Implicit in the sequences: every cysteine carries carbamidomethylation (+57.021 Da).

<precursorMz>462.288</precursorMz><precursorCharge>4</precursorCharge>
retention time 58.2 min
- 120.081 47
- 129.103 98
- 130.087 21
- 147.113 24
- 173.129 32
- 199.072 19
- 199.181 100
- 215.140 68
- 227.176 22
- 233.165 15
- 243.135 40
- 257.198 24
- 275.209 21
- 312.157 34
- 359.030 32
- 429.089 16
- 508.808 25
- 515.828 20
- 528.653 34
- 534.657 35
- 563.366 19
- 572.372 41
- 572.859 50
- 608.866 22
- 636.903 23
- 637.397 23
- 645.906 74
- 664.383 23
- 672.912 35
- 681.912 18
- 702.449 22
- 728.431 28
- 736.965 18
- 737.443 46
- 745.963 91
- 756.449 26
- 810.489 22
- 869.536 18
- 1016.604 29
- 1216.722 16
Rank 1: ILESIFLKRSQQKKK, very strong
Mods: none
Elemental formula: C84H148N24O22
Calculated monoisotopic mass: 1845.1200 Da
Intensity explained: 60%
Backbone bonds with an ion: 8 of 14
Protein match: Tyrosine-protein kinase BTK (BTK, Q06187)
Position in protein: 5-19
Residues whose order the peaks leave open: K8-K13
Ions assigned: y1 at 147.113; y2 at 275.209; y8 2+ at 515.828; y9 2+ at 572.372; y10 2+ at 645.906; y11 2+ at 702.449; y12 2+ at 745.963; y13 2+ at 810.489; b2 at 227.176; y1-H2O at 129.103; y1-NH3 at 130.087; y2-H2O at 257.198; y9-H2O 2+ at 563.366; y10-H2O 2+ at 636.903; y10-NH3 2+ at 637.397; y12-H2O 2+ at 736.965; a2 at 199.181; int(LE-CO) at 215.140; int(LE) at 243.135; imm(F) at 120.081

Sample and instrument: This one is from Homo sapiens. Tandem mass spectra were obtained by HCD.